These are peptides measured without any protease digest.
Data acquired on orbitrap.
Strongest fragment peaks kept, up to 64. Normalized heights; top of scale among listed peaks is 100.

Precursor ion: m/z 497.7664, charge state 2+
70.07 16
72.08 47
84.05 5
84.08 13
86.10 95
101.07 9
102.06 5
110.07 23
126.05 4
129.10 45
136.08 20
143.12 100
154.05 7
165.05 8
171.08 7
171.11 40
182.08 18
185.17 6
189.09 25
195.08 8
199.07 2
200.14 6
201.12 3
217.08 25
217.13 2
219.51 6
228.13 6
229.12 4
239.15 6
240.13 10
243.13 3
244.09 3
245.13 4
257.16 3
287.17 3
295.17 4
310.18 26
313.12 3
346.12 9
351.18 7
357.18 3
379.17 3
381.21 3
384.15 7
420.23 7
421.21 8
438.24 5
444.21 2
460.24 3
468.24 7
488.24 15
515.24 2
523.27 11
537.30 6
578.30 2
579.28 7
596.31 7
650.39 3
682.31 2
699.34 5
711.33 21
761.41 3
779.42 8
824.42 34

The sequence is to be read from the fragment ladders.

Precursor m/z 497.7664 at 2+ works out to 993.518 Da neutral mass.

y ions read from the C-terminal end; the starting point is water plus a proton (19.018):
y1 182.08: +163.06 = Y
y2 310.18: +128.10 = K
y3 381.21: +71.03 = A
y4 468.24: +87.03 = S
y5 596.31: +128.07 = Q
y6 711.33: +115.02 = D
y7 824.42: +113.09 = L/I
Beyond the last y ion, up to the whole peptide (MH+): 170.11 = a gap that could be A + V, or G + L/I

Putting the steps together: [170.11 Da]LDQSAKY. This is not a full sequence. Leu and Ile weigh the same, so both are written L.

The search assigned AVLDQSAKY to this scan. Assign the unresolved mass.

The gap of 170.11 is AV, calculated 170.106.
Its calculated mass is 993.513 Da, and the precursor gives 993.518.

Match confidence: 99%
Interpreted peaks: a2 (143.12); imm(L/I) (86.10); imm(V) (72.08); b2 (171.11); y7 (824.42); y2 (310.18); y6 (711.33); imm(Y) (136.08); y1 (182.08); imm(K-NH3) (84.08); imm(Q) (101.07); y5-NH3 (579.28); y5 (596.31); y4 (468.24); int(AK) (200.14); imm(Q-NH3) (84.05); int(LD) (229.12); int(LD-CO) (201.12); int(DQ) (244.09); y3 (381.21); int(LDQ) (357.18); int(SAK) (287.17); int(LDQS) (444.21); y5-H2O (578.30)